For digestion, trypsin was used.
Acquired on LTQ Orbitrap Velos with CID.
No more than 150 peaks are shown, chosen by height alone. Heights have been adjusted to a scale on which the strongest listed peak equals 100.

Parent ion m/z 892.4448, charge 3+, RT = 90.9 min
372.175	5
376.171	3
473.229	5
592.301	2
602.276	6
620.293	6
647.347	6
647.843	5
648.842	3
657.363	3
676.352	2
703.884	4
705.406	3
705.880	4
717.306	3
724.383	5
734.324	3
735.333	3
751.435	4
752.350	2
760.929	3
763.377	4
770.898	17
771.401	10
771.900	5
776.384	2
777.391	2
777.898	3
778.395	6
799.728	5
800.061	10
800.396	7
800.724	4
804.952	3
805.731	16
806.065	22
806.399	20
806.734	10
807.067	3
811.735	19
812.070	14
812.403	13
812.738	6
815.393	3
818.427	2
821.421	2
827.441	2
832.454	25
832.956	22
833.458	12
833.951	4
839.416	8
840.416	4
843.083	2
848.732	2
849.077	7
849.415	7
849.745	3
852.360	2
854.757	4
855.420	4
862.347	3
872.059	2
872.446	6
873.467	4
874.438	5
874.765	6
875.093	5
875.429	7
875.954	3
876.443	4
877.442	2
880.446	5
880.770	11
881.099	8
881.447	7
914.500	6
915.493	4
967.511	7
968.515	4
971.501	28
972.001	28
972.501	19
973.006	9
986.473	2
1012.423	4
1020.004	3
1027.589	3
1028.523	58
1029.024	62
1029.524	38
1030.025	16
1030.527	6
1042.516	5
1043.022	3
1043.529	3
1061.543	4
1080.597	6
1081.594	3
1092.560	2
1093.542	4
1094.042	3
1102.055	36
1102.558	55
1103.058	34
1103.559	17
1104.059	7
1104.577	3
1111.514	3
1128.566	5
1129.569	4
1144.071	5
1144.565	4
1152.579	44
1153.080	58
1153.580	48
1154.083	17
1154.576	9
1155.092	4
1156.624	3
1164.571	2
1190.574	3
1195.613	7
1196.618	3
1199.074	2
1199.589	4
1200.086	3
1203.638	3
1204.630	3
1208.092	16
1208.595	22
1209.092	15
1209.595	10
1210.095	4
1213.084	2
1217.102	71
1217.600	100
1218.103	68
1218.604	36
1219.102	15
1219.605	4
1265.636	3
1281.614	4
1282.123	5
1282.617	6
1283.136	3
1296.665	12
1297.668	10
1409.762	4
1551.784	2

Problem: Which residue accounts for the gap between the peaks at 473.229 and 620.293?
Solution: Gap 147.064: phenylalanine (F), residue mass 147.068.

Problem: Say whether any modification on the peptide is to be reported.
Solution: None.

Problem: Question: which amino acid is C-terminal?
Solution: It is lysine (K).

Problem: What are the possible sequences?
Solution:
1) LEETFNYDGSLLHEIYFESLKK (confident, 99%)

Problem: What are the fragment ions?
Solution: 1217.600 = y20++ isotope | 1217.102 = y20++ | 1218.103 = y20++ 2nd isotope | 1029.024 = y17++ isotope | 1153.080 = y19++ isotope | 1028.523 = y17++ | 1102.558 = y18++ isotope | 1153.580 = y19++ 2nd isotope | 1152.579 = y19++ | 1029.524 = y17++ 2nd isotope | 1102.055 = y18++ | 1218.604 = y20++ 3rd isotope | 1103.058 = y18++ 2nd isotope | 971.501 = y16++ | 972.001 = y16++ isotope | 832.454 = y14++ | 832.956 = y14++ isotope | 1208.595 = y20-H2O++ isotope | 972.501 = y16++ 2nd isotope | 811.735 = y20+++ | 1154.083 = y19++ 3rd isotope | 1103.559 = y18++ 3rd isotope | 1030.025 = y17++ 3rd isotope | 1208.092 = y20-H2O++ | 1209.092 = y20-H2O++ 2nd isotope | 812.070 = y20+++ isotope | 812.403 = y20+++ 2nd isotope | 833.458 = y14++ 2nd isotope | 1209.595 = y20-H2O++ 3rd isotope | 973.006 = y16++ 3rd isotope | 881.447 = y15-NH3++ | 1282.617 = y21++ 2nd isotope | 620.293 = b5 | 914.500 = y7 | 812.738 = y20+++ 3rd isotope | 647.347 = y10++ | 602.276 = b5-H2O | 1282.123 = y21++ isotope | 372.175 = b3 | 647.843 = y10++ isotope | 1144.071 = y19-NH3++ | 473.229 = b4 | 751.435 = y6 | 703.884 = y11++ | 1144.565 = y19-NH3++ isotope | 1281.614 = y21++ | 1093.542 = y18-NH3++ | 1012.423 = b8 | 1156.624 = y9 | 1094.042 = y18-NH3++ isotope | 717.306 = b6-NH3 | 1027.589 = y8 | 1020.004 = y17-NH3++ | 592.301 = a5